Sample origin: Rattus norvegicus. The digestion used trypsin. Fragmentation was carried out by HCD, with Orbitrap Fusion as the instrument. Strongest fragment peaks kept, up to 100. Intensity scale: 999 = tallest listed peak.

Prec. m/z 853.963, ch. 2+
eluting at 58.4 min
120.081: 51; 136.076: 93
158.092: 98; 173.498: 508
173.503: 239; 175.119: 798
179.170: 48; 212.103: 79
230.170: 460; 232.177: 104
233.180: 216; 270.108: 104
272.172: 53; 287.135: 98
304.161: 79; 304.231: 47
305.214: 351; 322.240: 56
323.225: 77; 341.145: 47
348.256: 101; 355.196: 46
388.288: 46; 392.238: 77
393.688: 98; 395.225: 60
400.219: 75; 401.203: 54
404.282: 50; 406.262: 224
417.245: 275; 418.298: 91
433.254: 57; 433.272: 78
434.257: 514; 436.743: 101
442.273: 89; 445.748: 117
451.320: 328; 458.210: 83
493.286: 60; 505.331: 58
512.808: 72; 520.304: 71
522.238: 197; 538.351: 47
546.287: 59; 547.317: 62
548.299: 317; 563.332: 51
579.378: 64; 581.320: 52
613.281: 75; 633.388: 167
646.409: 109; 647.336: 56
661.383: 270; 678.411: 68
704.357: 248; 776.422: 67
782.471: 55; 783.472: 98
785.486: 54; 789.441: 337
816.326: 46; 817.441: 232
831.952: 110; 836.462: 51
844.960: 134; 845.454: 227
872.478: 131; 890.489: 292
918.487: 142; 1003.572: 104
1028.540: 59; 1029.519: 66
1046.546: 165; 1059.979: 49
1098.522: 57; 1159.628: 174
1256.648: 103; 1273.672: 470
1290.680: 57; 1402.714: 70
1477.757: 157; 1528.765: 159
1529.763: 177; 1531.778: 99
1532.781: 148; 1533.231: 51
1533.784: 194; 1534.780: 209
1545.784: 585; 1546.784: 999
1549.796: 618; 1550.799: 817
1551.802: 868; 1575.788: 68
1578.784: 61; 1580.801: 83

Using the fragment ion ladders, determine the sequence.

A precursor at m/z 853.963 with charge 2+ means a neutral mass of 1705.911 Da.

y-ion ladder, read starting at the C-terminus, from H2O plus a proton (19.018):
y1 175.119: +156.101 = R
y2 304.161: +129.042 = E
y3 417.245: +113.084 = L/I
y4 546.287: +129.042 = E
y5 647.336: +101.049 = T
y6 704.357: +57.021 = G
y7 817.441: +113.084 = L/I
y8 918.487: +101.046 = T
y9 1046.546: +128.059 = Q
y10 1159.628: +113.082 = L/I
y11 1273.672: +114.044 = N
Remaining mass between the last y ion and MH+: 433.25 = E with the terminal +304.21

b series, read from the N-terminus, starting from a proton (1.007):
b1 434.257: +433.250 = E with the terminal +304.21
b2 548.299: +114.042 = N
b3 661.383: +113.084 = L/I
b4 789.441: +128.058 = Q
b5 890.489: +101.048 = T
b6 1003.572: +113.083 = L/I
b? 1290.680: +287.108 = a gap consistent with T + W
Remainder from the last b ion to MH+ minus water: 398.23 = unidentified residues

The peptide that matches is (+304.21)-ENLQTLGTEIER, with a calculated mass of 1705.917 Da. Note that the steps do not separate L from I.

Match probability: 99%
Explained peaks: {"y1": 175.119, "y2": 304.161, "y3": 417.245, "y4": 546.287, "y5": 647.336, "y6": 704.357, "y7": 817.441, "y8": 918.487, "y9": 1046.546, "y10": 1159.628, "y11": 1273.672, "b1": 434.257, "b2": 548.299, "b3": 661.383, "b4": 789.441, "b5": 890.489, "b6": 1003.572, "b9": 1290.680, "y1-NH3": 158.092, "y2-NH3": 287.135, "y3-NH3": 400.219, "y9-H2O": 1028.540, "y9-NH3": 1029.519, "y11-NH3": 1256.648, "b5-H2O": 872.478, "a1": 406.262, "a2": 520.304, "a3": 633.388, "precursor-H2O^2": 844.960, "precursor-NH3^2": 845.454, "internal LGTE": 401.203, "tag ion": 305.214}